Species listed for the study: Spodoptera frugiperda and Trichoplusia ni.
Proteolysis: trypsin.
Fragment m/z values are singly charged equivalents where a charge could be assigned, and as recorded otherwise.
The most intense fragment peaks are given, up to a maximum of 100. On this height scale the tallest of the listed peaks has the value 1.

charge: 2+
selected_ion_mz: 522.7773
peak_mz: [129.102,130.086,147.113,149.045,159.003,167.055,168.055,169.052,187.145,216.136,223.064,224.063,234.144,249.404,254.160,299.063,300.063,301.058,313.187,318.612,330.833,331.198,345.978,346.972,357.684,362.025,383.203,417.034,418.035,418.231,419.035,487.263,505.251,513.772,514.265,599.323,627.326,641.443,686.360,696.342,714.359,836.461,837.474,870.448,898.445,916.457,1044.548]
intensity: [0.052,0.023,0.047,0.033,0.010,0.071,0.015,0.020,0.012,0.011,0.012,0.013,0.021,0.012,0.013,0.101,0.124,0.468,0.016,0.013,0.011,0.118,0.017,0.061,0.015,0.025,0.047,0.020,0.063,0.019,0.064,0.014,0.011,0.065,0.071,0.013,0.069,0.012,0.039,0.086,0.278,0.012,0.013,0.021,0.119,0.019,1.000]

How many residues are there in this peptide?
Its length is 9 residues.

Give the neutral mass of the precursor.
1043.540 Da, obtained as 2 × (m/z − 1.00728).

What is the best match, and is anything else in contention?
RPEPFSPSK
Reliability: 99%

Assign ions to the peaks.
- 129.102: y(1)-18
- 130.086: y(1)-17
- 147.113: y(1)
- 216.136: y(2)-18
- 234.144: y(2)
- 254.160: b(2)
- 313.187: y(3)-18
- 331.198: y(3)
- 357.684: b(6)^2
- 383.203: b(3)
- 418.231: y(4)
- 513.772: parent-18^2
- 514.265: parent-17^2
- 627.326: b(5)
- 686.360: a(6)
- 696.342: b(6)-18
- 714.359: b(6)
- 870.448: y(8)-18
- 898.445: b(8)
- 1044.548: parent